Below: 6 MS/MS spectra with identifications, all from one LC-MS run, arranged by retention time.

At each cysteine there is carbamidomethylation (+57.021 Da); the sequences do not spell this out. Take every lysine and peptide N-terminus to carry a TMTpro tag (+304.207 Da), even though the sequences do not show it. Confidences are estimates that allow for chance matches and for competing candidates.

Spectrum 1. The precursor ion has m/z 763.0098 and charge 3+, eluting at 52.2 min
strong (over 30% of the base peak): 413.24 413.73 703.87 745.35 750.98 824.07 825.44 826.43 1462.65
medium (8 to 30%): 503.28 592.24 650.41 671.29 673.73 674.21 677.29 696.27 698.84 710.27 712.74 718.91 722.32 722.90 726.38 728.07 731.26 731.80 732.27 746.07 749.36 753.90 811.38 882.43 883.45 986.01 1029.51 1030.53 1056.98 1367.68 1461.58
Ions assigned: 503.28 y5 | 671.29 y7 +PA | 825.44 y9 +PG | 413.24 y9²⁺ | 811.38 b4 | 882.43 b5 +A | 1029.51 b6 +F | 674.21 b9²⁺ +DDS | 1461.58 b10 +D | 731.26 b10²⁺ | 722.32 b10-H2O²⁺ | 826.43 y9 M+1 | 1030.53 b6 M+1
Best candidate: TM(+15.99)EEAFDDSDPGPAGEAAR with an M+1 precursor
Estimated confidence: fairly high, 90%
Modified residues: oxidation on M2 | Chemical formula: C88[13C]7H145N23[15N]2O38S

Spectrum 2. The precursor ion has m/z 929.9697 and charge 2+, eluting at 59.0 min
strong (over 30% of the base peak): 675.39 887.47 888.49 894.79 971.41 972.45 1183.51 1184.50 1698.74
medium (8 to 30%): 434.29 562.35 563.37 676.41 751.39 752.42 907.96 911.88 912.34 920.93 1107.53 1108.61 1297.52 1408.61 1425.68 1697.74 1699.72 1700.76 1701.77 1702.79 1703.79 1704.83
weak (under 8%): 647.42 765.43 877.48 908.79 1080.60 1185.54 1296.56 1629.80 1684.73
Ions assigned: 751.39 y7 | 971.41 y9 +GY | 1183.51 y11 +PD | 1296.56 y12 +L | 434.29 b1 +E | 562.35 b2 +Q | 675.39 b3 +L | 887.47 b5 +PD | 1107.53 b7 +GY | 647.42 a3 | 563.37 b2 M+1 | 676.41 b3 M+1
Best candidate: EQLPDGYPTYGTGR with an M+1 precursor
Estimated confidence: fairly high, 85%
Modified residues: only the fixed ones | Chemical formula: C76[13C]7H125N19[15N]2O27

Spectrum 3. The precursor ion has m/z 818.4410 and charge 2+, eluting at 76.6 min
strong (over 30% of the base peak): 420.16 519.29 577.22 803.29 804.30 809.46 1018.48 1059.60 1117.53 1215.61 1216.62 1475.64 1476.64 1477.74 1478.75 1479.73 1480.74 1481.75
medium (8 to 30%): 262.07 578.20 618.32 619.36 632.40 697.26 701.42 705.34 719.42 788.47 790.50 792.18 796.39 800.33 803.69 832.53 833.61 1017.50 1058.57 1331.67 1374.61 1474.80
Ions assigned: 262.07 y2 +SR | 577.22 y4 +WE | 803.29 y6 +PE | 1017.50 y8 +TL | 1215.61 y10 +VV | 420.16 b1 +D | 519.29 b2 +V | 618.32 b3 +V | 719.42 b4 +T | 832.53 b5 +L | 1058.57 b7 +PE | 701.42 b4-H2O
Best candidate: DVVTLPEWESR with an M+1 precursor
Estimated confidence: high, 99%
Modified residues: only the fixed ones | Chemical formula: C67[13C]7H116N16[15N]2O23

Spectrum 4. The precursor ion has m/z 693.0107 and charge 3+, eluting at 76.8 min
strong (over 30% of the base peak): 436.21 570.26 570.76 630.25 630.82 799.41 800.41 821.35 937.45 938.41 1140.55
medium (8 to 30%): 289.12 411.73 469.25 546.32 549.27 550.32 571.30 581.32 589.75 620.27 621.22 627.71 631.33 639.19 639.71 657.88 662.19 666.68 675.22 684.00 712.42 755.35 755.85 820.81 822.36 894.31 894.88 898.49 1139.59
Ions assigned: 289.12 y2 +NR | 436.21 y3 +F | 549.27 y4 +L | 712.42 y5 +Y | 799.41 y6 +S | 898.49 y7 +V | 1139.59 y10 +PGS | 570.76 y10²⁺ | 627.71 y11²⁺ +D | 620.27 b4 | 411.73 b6²⁺ +MA | 937.45 b7 +D | 469.25 b7²⁺ | 546.32 b9²⁺ +PG | 589.75 b10²⁺ +S | 639.19 b11²⁺ +V | 821.35 b14²⁺ +SYL | 894.88 b15²⁺ +F | 630.25 b11-H2O²⁺ | 755.35 b13-H2O²⁺ | 938.41 b7 M+1
Best candidate: NGGSMADPGSVSYLFNR with an M+1 precursor
Estimated confidence: high, 99%
Modified residues: only the fixed ones | Chemical formula: C83[13C]7H139N23[15N]2O29S

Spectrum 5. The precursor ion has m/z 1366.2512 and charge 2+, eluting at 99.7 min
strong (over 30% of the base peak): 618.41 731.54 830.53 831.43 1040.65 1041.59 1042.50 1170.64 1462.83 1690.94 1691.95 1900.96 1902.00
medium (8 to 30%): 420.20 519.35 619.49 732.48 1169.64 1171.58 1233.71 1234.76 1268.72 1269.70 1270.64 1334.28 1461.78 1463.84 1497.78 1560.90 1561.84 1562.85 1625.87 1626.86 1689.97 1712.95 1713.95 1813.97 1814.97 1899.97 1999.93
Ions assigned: 1040.65 y10 | 1169.64 y11 +E | 1268.72 y12 +V | 1899.97 y19 | 420.20 b1 +D | 519.35 b2 +V | 618.41 b3 +V | 731.54 b4 +I | 1233.71 b10 | 1461.78 b12 +EV | 1560.90 b13 +V | 1689.97 b14 +E | 830.53 b5 or y8 | 619.49 b3 M+1
Best candidate: DVVIVSTSGAEVVEPIGELLGADR with an M+2 precursor
Estimated confidence: fairly high, 90%
Modified residues: only the fixed ones | Chemical formula: C113[13C]7H202N28[15N]2O41

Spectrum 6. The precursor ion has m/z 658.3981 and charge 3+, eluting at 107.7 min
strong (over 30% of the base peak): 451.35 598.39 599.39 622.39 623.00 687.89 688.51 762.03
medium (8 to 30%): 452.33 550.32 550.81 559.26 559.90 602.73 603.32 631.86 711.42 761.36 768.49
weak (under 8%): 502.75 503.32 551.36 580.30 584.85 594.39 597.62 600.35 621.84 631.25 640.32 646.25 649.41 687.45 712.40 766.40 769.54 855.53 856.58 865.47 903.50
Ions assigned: 451.35 y1 +K | 598.39 y2 +F | 711.42 y3 +L | 768.49 y4 +G | 855.53 y5 +S | 903.50 b5 | 502.75 b6²⁺ +T | 559.26 b7²⁺ +L | 603.32 b8²⁺ +S | 631.86 b9²⁺ +G | 687.89 b10²⁺ +L | 761.36 b11²⁺ +F | 550.32 b7-H2O²⁺ | 622.39 b9-H2O²⁺ | 452.33 y1 M+1 | 599.39 y2 M+1 | 712.40 y3 M+1
Best candidate: VLAEWTLSGLFK with an M+1 precursor
Estimated confidence: high, 99%
Modified residues: only the fixed ones | Chemical formula: C82[13C]14H152N16[15N]4O23

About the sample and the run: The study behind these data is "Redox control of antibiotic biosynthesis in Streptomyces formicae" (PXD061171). The sample derives from Streptomyces formicae. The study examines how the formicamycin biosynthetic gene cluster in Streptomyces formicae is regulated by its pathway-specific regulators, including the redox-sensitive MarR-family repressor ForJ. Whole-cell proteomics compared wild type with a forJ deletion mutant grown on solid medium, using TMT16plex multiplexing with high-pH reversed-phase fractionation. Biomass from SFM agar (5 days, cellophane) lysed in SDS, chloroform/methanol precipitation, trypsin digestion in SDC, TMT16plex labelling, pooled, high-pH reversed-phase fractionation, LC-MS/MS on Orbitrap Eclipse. Sample details: material: whole-cell biomass; medium: SFM agar; time: 5 days growth. Digest: trypsin. MS/MS on Orbitrap Eclipse, fragmentation by CID. Fragment tolerance: 0.5 m/z.